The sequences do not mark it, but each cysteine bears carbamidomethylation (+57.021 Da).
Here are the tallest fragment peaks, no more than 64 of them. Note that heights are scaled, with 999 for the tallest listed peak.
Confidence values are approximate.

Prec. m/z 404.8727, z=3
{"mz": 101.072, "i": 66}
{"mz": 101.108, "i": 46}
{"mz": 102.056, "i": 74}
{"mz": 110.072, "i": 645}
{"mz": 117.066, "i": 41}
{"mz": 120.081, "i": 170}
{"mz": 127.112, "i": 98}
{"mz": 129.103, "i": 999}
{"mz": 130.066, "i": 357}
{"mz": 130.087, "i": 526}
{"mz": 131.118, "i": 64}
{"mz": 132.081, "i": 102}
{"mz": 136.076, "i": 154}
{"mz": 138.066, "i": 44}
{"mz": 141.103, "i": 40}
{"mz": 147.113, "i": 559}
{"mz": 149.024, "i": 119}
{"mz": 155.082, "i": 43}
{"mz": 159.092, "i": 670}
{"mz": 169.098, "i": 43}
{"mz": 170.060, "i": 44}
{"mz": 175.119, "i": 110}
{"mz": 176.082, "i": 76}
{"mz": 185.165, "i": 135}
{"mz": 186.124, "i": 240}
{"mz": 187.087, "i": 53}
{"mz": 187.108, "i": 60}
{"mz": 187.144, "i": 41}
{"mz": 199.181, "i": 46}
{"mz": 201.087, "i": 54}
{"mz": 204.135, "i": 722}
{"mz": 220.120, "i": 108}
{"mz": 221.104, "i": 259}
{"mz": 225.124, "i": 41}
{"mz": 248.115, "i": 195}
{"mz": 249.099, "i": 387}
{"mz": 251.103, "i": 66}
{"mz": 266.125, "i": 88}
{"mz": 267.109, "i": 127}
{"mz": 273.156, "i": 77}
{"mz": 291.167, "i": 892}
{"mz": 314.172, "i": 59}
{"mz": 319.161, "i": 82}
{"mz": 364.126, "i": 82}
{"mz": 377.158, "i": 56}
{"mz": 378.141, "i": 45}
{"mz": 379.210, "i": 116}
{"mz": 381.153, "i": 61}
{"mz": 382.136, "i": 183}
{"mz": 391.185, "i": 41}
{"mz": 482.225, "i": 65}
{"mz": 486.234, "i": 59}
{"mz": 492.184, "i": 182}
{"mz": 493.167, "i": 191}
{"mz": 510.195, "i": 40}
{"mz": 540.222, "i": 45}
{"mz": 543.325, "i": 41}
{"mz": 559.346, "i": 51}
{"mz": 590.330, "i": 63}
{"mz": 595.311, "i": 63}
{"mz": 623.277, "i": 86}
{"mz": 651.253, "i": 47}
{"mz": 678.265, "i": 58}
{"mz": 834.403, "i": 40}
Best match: IQHQ(deam)DWLSGK
Confidence: 98%
Molecular formula: C54H81N15O17 | Measured neutral mass: 1211.596 Da
Fragment ions:
y1	147.113
y2	204.135
y3	291.167
y5	590.330
y7	834.403
y8^2	486.234
b3	379.210
b5	623.277
y1-18	129.103
y1-17	130.087
y2-18	186.124
y2-17	187.108
y3-18	273.156
b2-17	225.124
int. QH	266.125
int. HQ(deam)	267.109
int. HQ(deam)D	382.136
int. QHQ(deam)D	510.195
imm. Q	101.072
imm. K	101.108
imm. H	110.072
imm. W	159.092

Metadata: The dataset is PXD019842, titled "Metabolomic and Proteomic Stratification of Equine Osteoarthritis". Taxon: Equus caballus. Protease used: trypsin. Instrument | Q Exactive.